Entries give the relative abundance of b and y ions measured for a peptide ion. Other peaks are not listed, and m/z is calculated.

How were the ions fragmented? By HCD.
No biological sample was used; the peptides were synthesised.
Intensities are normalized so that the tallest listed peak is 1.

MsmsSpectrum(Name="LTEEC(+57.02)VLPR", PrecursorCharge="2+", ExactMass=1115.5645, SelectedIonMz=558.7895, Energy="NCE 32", ions={175.119: (0.08, "y1"), 215.139: (0.26, "b2"), 272.172: (0.58, "y2"), 322.681: (0.05, "y5^2+"), 344.182: (0.03, "b3"), 385.256: (0.39, "y3"), 387.202: (0.02, "y6^2+"), 473.224: (0.03, "b4"), 484.324: (0.27, "y4"), 502.247: (0.03, "y8^2+"), 633.255: (0.01, "b5"), 644.355: (0.55, "y5"), 732.323: (0.02, "b6"), 773.397: (0.62, "y6"), 902.440: (1.00, "y7"), 1003.488: (0.41, "y8")})

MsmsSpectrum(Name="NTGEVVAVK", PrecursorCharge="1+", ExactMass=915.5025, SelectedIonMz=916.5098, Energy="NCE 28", ions={147.113: (0.08, "y1"), 216.098: (0.18, "b2"), 317.218: (0.54, "y3"), 402.162: (0.64, "b4"), 416.287: (0.70, "y4"), 501.230: (0.85, "b5"), 515.355: (0.33, "y5"), 600.299: (0.66, "b6"), 671.336: (1.00, "b7"), 701.419: (0.22, "y7"), 770.404: (0.52, "b8"), 802.467: (0.14, "y8")})

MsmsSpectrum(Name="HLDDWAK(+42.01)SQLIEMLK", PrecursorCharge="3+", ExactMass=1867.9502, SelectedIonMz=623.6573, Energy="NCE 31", ions={147.113: (0.24, "y1"), 251.150: (0.20, "b2"), 260.197: (0.18, "y2"), 366.177: (0.03, "b3"), 391.237: (0.26, "y3"), 454.717: (0.21, "b7^2+"), 481.204: (0.23, "b4"), 498.233: (0.11, "b8^2+"), 520.280: (0.33, "y4"), 566.326: (0.09, "y9^2+"), 618.804: (0.14, "b10^2+"), 633.364: (0.63, "y5"), 667.283: (0.41, "b5"), 738.321: (0.82, "b6"), 746.448: (0.60, "y6"), 874.507: (0.26, "y7"), 908.426: (0.32, "b7"), 961.539: (1.00, "y8"), 995.458: (0.05, "b8"), 1123.517: (0.15, "b9"), 1131.644: (0.21, "y9"), 1236.601: (0.05, "b10")})

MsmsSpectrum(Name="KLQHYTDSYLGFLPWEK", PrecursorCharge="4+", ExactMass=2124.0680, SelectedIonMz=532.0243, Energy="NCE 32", ions={147.113: (0.06, "y1"), 276.155: (0.10, "y2"), 280.147: (0.19, "y4^2+"), 336.689: (0.03, "y5^2+"), 386.211: (0.01, "b6^2+"), 443.725: (0.06, "b7^2+"), 462.235: (0.14, "y3"), 487.241: (0.16, "b8^2+"), 507.304: (0.03, "b4"), 559.287: (1.00, "y4"), 568.772: (0.23, "b9^2+"), 617.314: (0.01, "b15^3+"), 625.314: (0.07, "b10^2+"), 653.825: (0.26, "b11^2+"), 670.367: (0.03, "b5"), 672.372: (0.15, "y5"), 727.359: (0.08, "b12^2+"), 728.361: (0.01, "y12^2+"), 819.440: (0.06, "y6"), 876.461: (0.17, "y7"), 973.474: (0.08, "b8"), 1136.537: (0.06, "b9"), 1306.643: (0.08, "b11")})

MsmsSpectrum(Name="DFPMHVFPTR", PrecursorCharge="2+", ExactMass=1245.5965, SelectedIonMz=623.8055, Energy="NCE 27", ions={175.119: (0.04, "y1"), 263.103: (0.06, "b2"), 360.155: (0.07, "b3"), 373.219: (0.09, "y3"), 378.711: (0.22, "y6^2+"), 444.231: (0.04, "y7^2+"), 492.758: (1.00, "y8^2+"), 520.288: (0.26, "y4"), 566.292: (0.30, "y9^2+"), 619.356: (0.20, "y5"), 628.255: (0.06, "b5"), 727.323: (0.07, "b6"), 756.415: (0.17, "y6"), 874.392: (0.03, "b7"), 887.456: (0.08, "y7"), 984.508: (0.17, "y8")})

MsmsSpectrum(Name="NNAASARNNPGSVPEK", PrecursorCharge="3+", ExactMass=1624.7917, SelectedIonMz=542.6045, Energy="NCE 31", ions={147.113: (0.13, "y1"), 229.093: (0.45, "b2"), 276.155: (0.04, "y2"), 300.130: (0.25, "b3"), 357.195: (0.21, "y7^2+"), 371.167: (0.01, "b4"), 373.208: (0.91, "y3"), 472.277: (0.05, "y4"), 549.289: (0.05, "y10^2+"), 559.309: (0.05, "y5"), 584.807: (0.15, "y11^2+"), 616.330: (0.10, "y6"), 628.323: (0.69, "y12^2+"), 663.842: (1.00, "y13^2+"), 685.338: (0.05, "b7"), 699.360: (0.74, "y14^2+"), 713.383: (0.22, "y7"), 756.382: (0.08, "y15^2+"), 799.381: (0.02, "b8"), 913.423: (0.02, "b9")})

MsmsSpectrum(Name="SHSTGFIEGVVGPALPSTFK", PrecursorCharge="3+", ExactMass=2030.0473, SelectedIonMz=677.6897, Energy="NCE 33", ions={147.113: (0.05, "y1"), 225.098: (0.10, "b2"), 294.181: (0.07, "y2"), 312.130: (0.03, "b3"), 365.680: (0.04, "b7^2+"), 395.229: (0.05, "y3"), 413.178: (0.03, "b4"), 430.201: (0.06, "b8^2+"), 430.747: (0.26, "y8^2+"), 458.712: (0.11, "b9^2+"), 459.258: (0.02, "y9^2+"), 470.199: (0.04, "b5"), 482.261: (0.03, "y4"), 579.314: (1.00, "y5"), 617.268: (0.35, "b6"), 692.398: (0.20, "y6"), 730.352: (0.29, "b7"), 763.435: (0.14, "y7"), 859.394: (0.11, "b8"), 860.488: (0.49, "y8"), 916.416: (0.68, "b9"), 1015.484: (0.37, "b10"), 1114.553: (0.05, "b11"), 1171.574: (0.04, "b12")})

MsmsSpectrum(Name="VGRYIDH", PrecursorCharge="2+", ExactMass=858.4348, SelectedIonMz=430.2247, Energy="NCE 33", ions={156.077: (1.00, "y1"), 271.104: (0.25, "y2"), 313.198: (0.21, "b3"), 380.690: (0.07, "y6^2+"), 476.262: (0.14, "b4"), 547.251: (0.05, "y4"), 589.346: (0.13, "b5"), 704.373: (0.95, "b6"), 760.374: (0.12, "y6")})

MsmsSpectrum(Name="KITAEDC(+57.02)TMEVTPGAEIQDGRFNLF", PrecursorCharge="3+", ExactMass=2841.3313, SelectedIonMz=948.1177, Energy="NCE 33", ions={166.086: (0.37, "y1"), 242.186: (0.18, "b2"), 279.170: (0.27, "y2"), 343.234: (0.20, "b3"), 414.271: (0.13, "b4"), 460.213: (0.07, "b8^2+"), 525.733: (0.07, "b9^2+"), 540.282: (0.04, "y4"), 543.314: (0.27, "b5"), 590.255: (0.21, "b10^2+"), 639.789: (0.06, "b11^2+"), 655.330: (0.04, "y11^2+"), 658.341: (0.34, "b6"), 690.313: (0.24, "b12^2+"), 696.383: (0.06, "y5"), 732.367: (0.73, "y13^2+"), 753.404: (1.00, "y6"), 782.891: (0.07, "y14^2+"), 818.371: (0.15, "b7"), 832.426: (0.09, "y15^2+"), 868.431: (0.58, "y7"), 919.419: (0.42, "b8"), 996.490: (0.84, "y8"), 1050.459: (0.35, "b9"), 1109.574: (0.47, "y9"), 1179.502: (0.58, "b10"), 1238.616: (0.27, "y10"), 1278.570: (0.25, "b11"), 1309.654: (0.11, "y11"), 1366.675: (0.16, "y12"), 1379.618: (0.14, "b12"), 1463.728: (0.40, "y13")})

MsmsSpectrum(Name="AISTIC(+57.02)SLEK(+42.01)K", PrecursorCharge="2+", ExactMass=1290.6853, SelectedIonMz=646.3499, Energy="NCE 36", ions={147.113: (0.19, "y1"), 185.128: (0.61, "b2"), 272.160: (0.09, "b3"), 317.218: (0.81, "y2"), 373.208: (0.08, "b4"), 446.261: (0.28, "y3"), 559.345: (0.22, "y4"), 646.377: (0.62, "y5"), 806.408: (1.00, "y6"), 919.492: (0.31, "y7"), 1020.539: (0.13, "y8"), 1107.571: (0.41, "y9")})

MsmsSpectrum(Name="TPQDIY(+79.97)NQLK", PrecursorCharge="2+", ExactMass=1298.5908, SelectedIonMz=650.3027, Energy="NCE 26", ions={147.113: (0.09, "y1"), 199.108: (0.12, "b2"), 260.197: (0.04, "y2"), 327.166: (0.03, "b3"), 388.255: (0.02, "y3"), 429.710: (0.05, "y6^2+"), 442.193: (0.11, "b4"), 502.298: (0.05, "y4"), 551.252: (0.17, "y8^2+"), 555.277: (0.09, "b5"), 599.779: (1.00, "y9^2+"), 745.328: (0.27, "y5"), 798.307: (0.02, "b6"), 858.412: (0.14, "y6"), 973.439: (0.32, "y7"), 1040.408: (0.04, "b8"), 1101.498: (0.08, "y8"), 1153.493: (0.03, "b9")})

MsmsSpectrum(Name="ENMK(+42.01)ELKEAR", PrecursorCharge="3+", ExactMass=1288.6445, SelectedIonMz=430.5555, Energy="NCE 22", ions={175.119: (0.02, "y1"), 244.093: (0.04, "b2"), 246.156: (0.08, "y2"), 252.150: (0.13, "y4^2+"), 308.692: (0.20, "y5^2+"), 373.214: (0.39, "y6^2+"), 375.199: (0.14, "y3"), 458.267: (1.00, "y7^2+"), 503.294: (0.03, "y4"), 523.787: (0.76, "y8^2+"), 580.808: (0.16, "y9^2+"), 616.378: (0.02, "y5"), 745.420: (0.02, "y6")})

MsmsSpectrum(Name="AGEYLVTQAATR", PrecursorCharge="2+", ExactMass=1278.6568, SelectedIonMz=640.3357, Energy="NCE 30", ions={129.066: (0.10, "b2"), 175.119: (0.04, "y1"), 258.108: (0.33, "b3"), 276.167: (0.06, "y2"), 347.204: (0.07, "y3"), 418.241: (0.14, "y4"), 421.172: (0.20, "b4"), 511.785: (0.02, "y9^2+"), 534.256: (0.18, "b5"), 546.299: (0.19, "y5"), 576.306: (0.02, "y10^2+"), 633.324: (0.05, "b6"), 647.347: (0.91, "y6"), 734.372: (0.02, "b7"), 746.416: (1.00, "y7"), 859.500: (0.49, "y8"), 933.468: (0.02, "b9"), 1022.563: (0.21, "y9")})

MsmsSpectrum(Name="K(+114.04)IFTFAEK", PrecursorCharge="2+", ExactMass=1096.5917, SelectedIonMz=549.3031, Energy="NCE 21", ions={147.113: (0.22, "y1"), 276.155: (0.10, "y2"), 347.193: (0.11, "y3"), 356.229: (0.45, "b2"), 494.261: (0.11, "y4"), 503.298: (0.18, "b3"), 595.309: (0.26, "y5"), 742.377: (1.00, "y6"), 751.414: (0.13, "b5"), 822.451: (0.11, "b6"), 855.461: (0.12, "y7"), 951.493: (0.21, "b7")})